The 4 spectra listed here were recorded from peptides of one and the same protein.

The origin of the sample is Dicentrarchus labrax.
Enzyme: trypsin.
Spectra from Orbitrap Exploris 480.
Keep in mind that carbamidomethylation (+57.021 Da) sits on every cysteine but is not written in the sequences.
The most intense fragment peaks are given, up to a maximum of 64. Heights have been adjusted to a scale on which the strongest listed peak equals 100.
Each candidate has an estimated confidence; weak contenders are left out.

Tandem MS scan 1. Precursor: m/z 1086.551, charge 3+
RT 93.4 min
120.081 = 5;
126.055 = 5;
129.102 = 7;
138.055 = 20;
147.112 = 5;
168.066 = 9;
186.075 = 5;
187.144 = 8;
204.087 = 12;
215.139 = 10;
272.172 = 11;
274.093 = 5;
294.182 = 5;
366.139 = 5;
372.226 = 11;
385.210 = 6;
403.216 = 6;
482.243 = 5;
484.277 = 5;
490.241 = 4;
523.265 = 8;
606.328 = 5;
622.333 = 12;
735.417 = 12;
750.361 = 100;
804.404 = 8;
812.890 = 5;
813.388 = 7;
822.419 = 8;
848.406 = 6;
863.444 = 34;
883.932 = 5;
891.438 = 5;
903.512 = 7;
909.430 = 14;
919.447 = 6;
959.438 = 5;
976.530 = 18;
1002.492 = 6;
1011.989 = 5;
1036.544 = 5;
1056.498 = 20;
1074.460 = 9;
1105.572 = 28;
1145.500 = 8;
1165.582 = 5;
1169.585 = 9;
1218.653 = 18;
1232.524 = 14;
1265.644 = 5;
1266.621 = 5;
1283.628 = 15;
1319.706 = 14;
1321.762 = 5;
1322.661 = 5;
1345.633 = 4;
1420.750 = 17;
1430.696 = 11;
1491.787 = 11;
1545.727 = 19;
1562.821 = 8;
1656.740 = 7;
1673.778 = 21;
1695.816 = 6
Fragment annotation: y2 at 272.172, y3 at 403.216, y4 at 490.241, y6 at 750.361, y7 at 863.444, y8 at 976.530, y9 at 1105.572, y10 at 1218.653, y11 at 1319.706, y12 at 1420.750, y13 at 1491.787, y14 at 1562.821, b5 at 523.265, b6 at 622.333, b7 at 735.417, b10 at 1036.544, b11 at 1165.582, b12 at 1266.621, b16^2 at 812.890, b17 at 1695.816, b17^2 at 848.406, b18^2 at 883.932, b19^2 at 919.447, b9-H2O at 903.512, b21-NH3^2 at 1011.989, int(TL-CO) at 187.144, int(TL) at 215.139, b16^2 isotope at 813.388
Best match: VSHQAVLSVDETGTEAAAATTLELIPYSMPR
Conf.: high

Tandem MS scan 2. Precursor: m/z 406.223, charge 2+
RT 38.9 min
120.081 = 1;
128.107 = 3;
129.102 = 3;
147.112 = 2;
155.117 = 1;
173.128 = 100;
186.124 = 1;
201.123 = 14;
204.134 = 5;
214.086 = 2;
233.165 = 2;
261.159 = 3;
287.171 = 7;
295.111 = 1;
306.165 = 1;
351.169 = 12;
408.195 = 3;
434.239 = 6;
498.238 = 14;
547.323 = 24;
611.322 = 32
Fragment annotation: y1 at 147.112, y2 at 204.134, y3 at 351.169, y4 at 498.238, y5 at 611.322, y5^2 at 306.165, b2 at 201.123, y1-H2O at 129.102, y2-H2O at 186.124, y3-CH4SO at 287.171, y4-CH4SO at 434.239, y5-CH4SO at 547.323, a2 at 173.128, int(LF-CO) at 233.165, int(LF) at 261.159, int(FM[+15.9949]) at 295.111, int(LFM[+15.9949]) at 408.195, immonium F at 120.081
Best match: SILFM[+15.9949]GK
Conf.: high

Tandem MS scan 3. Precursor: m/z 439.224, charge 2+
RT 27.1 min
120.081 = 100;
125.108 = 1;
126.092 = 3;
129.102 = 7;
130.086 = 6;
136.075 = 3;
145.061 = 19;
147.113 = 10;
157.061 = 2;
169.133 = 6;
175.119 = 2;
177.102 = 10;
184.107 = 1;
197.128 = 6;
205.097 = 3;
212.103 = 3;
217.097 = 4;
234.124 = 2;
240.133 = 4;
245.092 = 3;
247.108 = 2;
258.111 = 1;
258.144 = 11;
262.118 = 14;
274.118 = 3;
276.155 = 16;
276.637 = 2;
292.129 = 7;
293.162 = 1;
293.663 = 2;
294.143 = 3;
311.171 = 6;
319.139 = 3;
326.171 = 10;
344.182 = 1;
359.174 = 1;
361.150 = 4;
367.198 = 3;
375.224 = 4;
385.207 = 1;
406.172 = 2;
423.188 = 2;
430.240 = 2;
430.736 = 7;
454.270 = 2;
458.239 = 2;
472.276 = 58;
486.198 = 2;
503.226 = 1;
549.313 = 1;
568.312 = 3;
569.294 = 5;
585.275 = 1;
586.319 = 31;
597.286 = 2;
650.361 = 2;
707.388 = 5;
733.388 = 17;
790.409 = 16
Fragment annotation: y1 at 147.113, y2 at 276.155, y3 at 375.224, y4 at 472.276, y5 at 586.319, y5^2 at 293.663, y6 at 733.388, y6^2 at 367.198, y7 at 790.409, b2 at 145.061, b3 at 292.129, b4 at 406.172, b5 at 503.226, y1-H2O at 129.102, y1-NH3 at 130.086, y2-H2O at 258.144, y4-H2O at 454.270, y5-H2O at 568.312, y5-NH3 at 569.294, b3-H2O at 274.118, b5-NH3 at 486.198, int(PV-CO) at 169.133, int(GF-CO) at 177.102, int(NP-CO) at 184.107, int(PV) at 197.128, int(GF) at 205.097, int(NP) at 212.103, int(FN-CO) at 234.124, int(FN) at 262.118, int(NPV) at 311.171, int(GFN) at 319.139, int(PVE) at 326.171, int(FNP) at 359.174, int(FNPV) at 458.239, immonium F at 120.081
Best match: SGFNPVEK
Conf.: high

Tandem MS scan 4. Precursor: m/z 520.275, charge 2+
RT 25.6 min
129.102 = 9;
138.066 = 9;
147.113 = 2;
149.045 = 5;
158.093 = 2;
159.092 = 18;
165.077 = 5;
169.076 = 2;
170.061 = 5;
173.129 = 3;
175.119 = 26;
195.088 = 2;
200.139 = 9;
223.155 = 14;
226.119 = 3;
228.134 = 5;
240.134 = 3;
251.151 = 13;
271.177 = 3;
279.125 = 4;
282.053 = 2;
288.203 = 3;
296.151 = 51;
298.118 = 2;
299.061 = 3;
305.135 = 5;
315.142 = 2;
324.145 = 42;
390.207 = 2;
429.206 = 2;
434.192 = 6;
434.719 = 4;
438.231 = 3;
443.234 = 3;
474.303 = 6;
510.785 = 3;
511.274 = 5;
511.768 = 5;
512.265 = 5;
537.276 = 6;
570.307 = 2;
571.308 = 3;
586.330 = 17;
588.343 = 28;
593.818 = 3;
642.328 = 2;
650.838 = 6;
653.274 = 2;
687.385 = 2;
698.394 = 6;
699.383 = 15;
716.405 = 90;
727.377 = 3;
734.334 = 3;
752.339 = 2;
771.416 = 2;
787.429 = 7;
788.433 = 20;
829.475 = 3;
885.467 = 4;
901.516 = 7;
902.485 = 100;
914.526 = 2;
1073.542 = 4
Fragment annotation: y1 at 175.119, y2 at 288.203, y4 at 474.303, y5 at 588.343, y6 at 716.405, y7 at 902.485, b2 at 324.145, b5 at 653.274, y1-NH3 at 158.093, y2-NH3 at 271.177, y6-H2O at 698.394, y6-NH3 at 699.383, y7-NH3^2 at 443.234, b3-H2O at 434.192, b6-H2O at 734.334, a2 at 296.151, prec-H2O^2 at 511.274, int(QNSV) at 429.206, immonium W at 159.092
Best match: HWQNSVLR
Conf.: high

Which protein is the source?
Serpin domain-containing protein (LOC127368456, A0A8C4H2Q1).

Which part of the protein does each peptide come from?
SGFNPVEK (139-146), HWQNSVLR (291-298), VSHQAVLSVDETGTEAAAATTLELIPYSMPR (349-379), SILFMGK (398-404).

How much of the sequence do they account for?
13% of the protein: 54 of 411 residues.